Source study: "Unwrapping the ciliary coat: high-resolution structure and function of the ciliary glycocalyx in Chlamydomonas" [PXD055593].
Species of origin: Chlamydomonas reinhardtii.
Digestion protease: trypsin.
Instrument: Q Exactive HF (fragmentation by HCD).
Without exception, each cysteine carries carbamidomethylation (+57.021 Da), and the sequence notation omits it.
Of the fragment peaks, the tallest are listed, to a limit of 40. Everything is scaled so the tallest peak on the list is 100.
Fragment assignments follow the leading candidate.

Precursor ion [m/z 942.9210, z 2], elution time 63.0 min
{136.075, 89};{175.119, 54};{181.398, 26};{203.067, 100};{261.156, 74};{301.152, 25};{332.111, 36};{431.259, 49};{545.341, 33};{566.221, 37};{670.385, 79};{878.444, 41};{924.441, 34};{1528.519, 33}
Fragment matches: y2 +NK 261.16; y4 +GL 431.26; y7 +PAA 670.39; b2 +SD 203.07; b3 +E 332.11; Y immonium 136.08
Proposed peptide: SDEYGGGGSYNQPAAGLNK
Probability correct: 90%
Alternatives: none
Modified residues: none
Calculated monoisotopic mass: 1883.8286 Da
Bond coverage: 5 of 18
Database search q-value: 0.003
Source protein: Uncharacterized protein (CHLRE_05g241900v5, A0A2K3DSJ4)
Protein positions: 385-403
Neutral mass: 1883.827 Da
Residues whose order the peaks leave open: S1-D2, Y4-Q12, P13-A15, G16-L17, N18-K19